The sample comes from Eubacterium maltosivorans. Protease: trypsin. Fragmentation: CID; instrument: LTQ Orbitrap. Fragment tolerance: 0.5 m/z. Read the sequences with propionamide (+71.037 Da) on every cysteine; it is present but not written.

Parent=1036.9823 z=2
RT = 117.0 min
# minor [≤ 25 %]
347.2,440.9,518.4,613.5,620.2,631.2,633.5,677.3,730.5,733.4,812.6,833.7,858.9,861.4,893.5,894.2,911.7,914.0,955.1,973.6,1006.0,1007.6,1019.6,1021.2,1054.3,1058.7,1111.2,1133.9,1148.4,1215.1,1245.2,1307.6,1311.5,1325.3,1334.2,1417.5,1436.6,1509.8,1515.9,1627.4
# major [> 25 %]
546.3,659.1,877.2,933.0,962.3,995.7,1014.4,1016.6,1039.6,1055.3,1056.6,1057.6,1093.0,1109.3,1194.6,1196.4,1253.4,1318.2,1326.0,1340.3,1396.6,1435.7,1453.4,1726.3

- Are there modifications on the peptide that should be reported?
  Modifications to report: none.

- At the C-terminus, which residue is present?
  K, that is, lysine.

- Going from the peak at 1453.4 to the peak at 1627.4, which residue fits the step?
  Spacing 174.0 -> cysteine (C) with propionamide, residue mass 174.0.

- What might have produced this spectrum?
  EGFDDIAESFTQICVAEK - 99%

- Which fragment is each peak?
  m/z 620.2: y5
m/z 962.3: y8
m/z 1109.3: y9
m/z 1196.4: y10
m/z 1396.6: y12
m/z 877.2: b8
m/z 1111.2: b10
m/z 1340.3: b12
m/z 1453.4: b13
m/z 1627.4: b14
m/z 546.3: y9-H2O(2+)
m/z 659.1: b6-H2O
m/z 861.4: y7 or y15-H2O(2+)